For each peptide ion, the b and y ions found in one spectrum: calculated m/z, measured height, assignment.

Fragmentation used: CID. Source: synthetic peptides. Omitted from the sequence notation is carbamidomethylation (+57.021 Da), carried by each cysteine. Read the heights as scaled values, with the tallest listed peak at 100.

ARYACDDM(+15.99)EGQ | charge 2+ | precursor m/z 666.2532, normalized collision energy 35
- 1185.430=100% <b10>
- 1128.408=63% <b9>
- 1104.361=12% <y9>
- 999.366=41% <b8>
- 941.298=9% <y8>
- 870.260=35% <y7>
- 852.331=25% <b7>
- 737.304=13% <b6>
- 710.230=17% <y6>
- 630.735=13% <y10(2+)>
- 622.277=52% <b5>
- 595.203=29% <y5>
- 593.219=27% <b10(2+)>
- 564.708=18% <b9(2+)>
- 500.187=7% <b8(2+)>
- 480.176=15% <y4>
- 462.246=42% <b4>
- 391.209=3% <b3>
- 333.140=4% <y3>
- 228.146=11% <b2>
- 204.098=6% <y2>

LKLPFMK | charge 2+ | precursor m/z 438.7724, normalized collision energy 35
- 763.453=5% <y6>
- 730.432=5% <b6>
- 635.359=100% <y5>
- 522.274=32% <y4>
- 425.222=2% <y3>
- 382.230=16% <y6(2+)>
- 355.270=11% <b3>
- 278.153=2% <y2>
- 242.186=24% <b2>
- 147.113=1% <y1>

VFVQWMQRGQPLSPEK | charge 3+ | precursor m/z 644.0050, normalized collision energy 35
- 1260.631=4% <b10>
- 1139.617=1% <y10>
- 1075.551=2% <b8>
- 1011.558=3% <y9>
- 919.449=3% <b7>
- 915.970=9% <y15(2+)>
- 892.451=5% <b15(2+)>
- 855.457=7% <y8>
- 842.435=100% <y14(2+)>
- 827.930=1% <b14(2+)>
- 798.436=4% <y7>
- 792.901=63% <y13(2+)>
- 791.391=8% <b6>
- 779.403=8% <b13(2+)>
- 735.887=6% <b12(2+)>
- 728.872=26% <y12(2+)>
- 679.345=3% <b11(2+)>
- 670.377=47% <y6>
- 660.350=4% <b5>
- 635.832=16% <y11(2+)>
- 630.819=27% <b10(2+)>
- 573.324=12% <y5>
- 570.312=10% <y10(2+)>
- 566.790=5% <b9(2+)>
- 538.279=15% <b8(2+)>
- 506.283=15% <y9(2+)>
- 474.271=6% <b4>
- 460.240=6% <y4>
- 428.232=1% <y8(2+)>
- 373.208=4% <y3>
- 346.213=4% <b3>
- 335.692=8% <y6(2+)>
- 247.144=12% <b2>

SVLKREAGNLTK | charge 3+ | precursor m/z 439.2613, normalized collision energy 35
- 614.872=1% <y11(2+)>
- 603.346=2% <y6>
- 585.336=5% <b11(2+)>
- 584.388=1% <b5>
- 565.338=100% <y10(2+)>
- 534.812=4% <b10(2+)>
- 532.309=2% <y5>
- 508.796=14% <y9(2+)>
- 478.270=2% <b9(2+)>
- 444.749=1% <y8(2+)>
- 428.287=2% <b4>
- 421.248=1% <b8(2+)>
- 357.219=1% <b6(2+)>
- 248.160=1% <y2>
- 187.108=7% <b2>
- 147.113=2% <y1>

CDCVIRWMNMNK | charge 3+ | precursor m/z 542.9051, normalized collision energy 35
- 1121.469=2% <b8>
- 990.428=2% <b7>
- 823.359=9% <y6>
- 804.349=3% <b6>
- 740.801=5% <b11(2+)>
- 733.839=32% <y11(2+)>
- 683.780=3% <b10(2+)>
- 676.325=100% <y10(2+)>
- 648.248=4% <b5>
- 637.280=8% <y5>
- 618.260=6% <b9(2+)>
- 596.310=33% <y9(2+)>
- 561.238=3% <b8(2+)>
- 546.776=3% <y8(2+)>
- 535.164=5% <b4>
- 506.239=17% <y4>
- 495.718=5% <b7(2+)>
- 490.234=32% <y7(2+)>
- 436.096=10% <b3>
- 412.183=4% <y6(2+)>
- 402.678=6% <b6(2+)>
- 392.196=2% <y3>
- 319.143=1% <y5(2+)>
- 276.065=10% <b2>
- 261.156=3% <y2>
- 253.623=2% <y4(2+)>

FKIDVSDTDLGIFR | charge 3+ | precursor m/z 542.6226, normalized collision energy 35
- 1023.511=2% <y9>
- 1021.484=10% <b9>
- 906.457=3% <b8>
- 821.452=2% <y7>
- 805.409=4% <b7>
- 726.374=2% <b13(2+)>
- 720.404=10% <y6>
- 690.382=4% <b6>
- 675.849=2% <y12(2+)>
- 652.840=10% <b12(2+)>
- 605.377=20% <y5>
- 603.350=9% <b5>
- 596.298=6% <b11(2+)>
- 567.787=36% <b10(2+)>
- 561.793=2% <y10(2+)>
- 512.259=7% <y9(2+)>
- 511.245=35% <b9(2+)>
- 504.282=4% <b4>
- 492.293=100% <y4>
- 468.743=2% <y8(2+)>
- 453.732=15% <b8(2+)>
- 435.271=17% <y3>
- 411.229=6% <y7(2+)>
- 403.208=4% <b7(2+)>
- 389.255=2% <b3>
- 360.706=1% <y6(2+)>
- 322.187=21% <y2>
- 303.192=9% <y5(2+)>
- 276.171=4% <b2>
- 175.119=1% <y1>

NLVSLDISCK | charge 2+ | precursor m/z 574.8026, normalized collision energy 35
- 1002.492=3% <b9>
- 921.471=77% <y8>
- 842.462=3% <b8>
- 822.403=100% <y7>
- 755.430=6% <b7>
- 735.371=11% <y6>
- 642.346=4% <b6>
- 622.286=16% <y5>
- 527.319=4% <b5>
- 517.781=2% <y9(2+)>
- 507.260=6% <y4>
- 461.239=3% <y8(2+)>
- 414.235=5% <b4>
- 394.175=15% <y3>
- 327.203=40% <b3>
- 307.143=4% <y2>
- 228.134=22% <b2>

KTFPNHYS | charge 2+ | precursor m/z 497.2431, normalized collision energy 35
- 865.384=38% <y7>
- 764.336=23% <y6>
- 725.373=51% <b6>
- 617.268=29% <y5>
- 588.314=4% <b5>
- 520.215=2% <y4>
- 474.271=3% <b4>
- 444.722=100% <b7(2+)>
- 433.196=2% <y7(2+)>
- 406.172=5% <y3>
- 382.672=3% <y6(2+)>
- 377.218=7% <b3>
- 363.190=32% <b6(2+)>
- 269.113=17% <y2>
- 230.150=4% <b2>

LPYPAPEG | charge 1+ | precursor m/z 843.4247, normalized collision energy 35
- 768.393=17% <b7>
- 730.341=16% <y7>
- 639.350=2% <b6>
- 633.288=49% <y6>
- 542.297=51% <b5>
- 471.260=5% <b4>
- 470.225=100% <y5>
- 374.207=6% <b3>
- 373.172=6% <y4>
- 302.135=85% <y3>

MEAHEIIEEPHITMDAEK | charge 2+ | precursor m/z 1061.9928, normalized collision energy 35
- 1847.830=4% <b16>
- 1776.793=12% <b15>
- 1661.766=4% <b14>
- 1654.799=15% <y14>
- 1530.726=5% <b13>
- 1525.757=42% <y13>
- 1429.678=25% <b12>
- 1412.673=64% <y12>
- 1316.594=9% <b11>
- 1299.589=53% <y11>
- 1179.535=6% <b10>
- 1170.546=38% <y10>
- 1082.482=62% <b9>
- 1041.503=100% <y9>
- 996.473=1% <y17(2+)>
- 988.940=39% <b17(2+)>
- 953.440=41% <b8>
- 944.451=7% <y8>
- 931.951=44% <y16(2+)>
- 924.419=10% <b16(2+)>
- 896.433=27% <y15(2+)>
- 888.900=12% <b15(2+)>
- 831.387=4% <b14(2+)>
- 827.903=2% <y14(2+)>
- 824.397=42% <b7>
- 807.392=9% <y7>
- 765.867=1% <b13(2+)>
- 711.313=47% <b6>
- 694.308=27% <y6>
- 658.801=3% <b11(2+)>
- 598.229=34% <b5>
- 593.260=5% <y5>
- 469.186=7% <b4>
- 462.219=5% <y4>
- 347.193=5% <y3>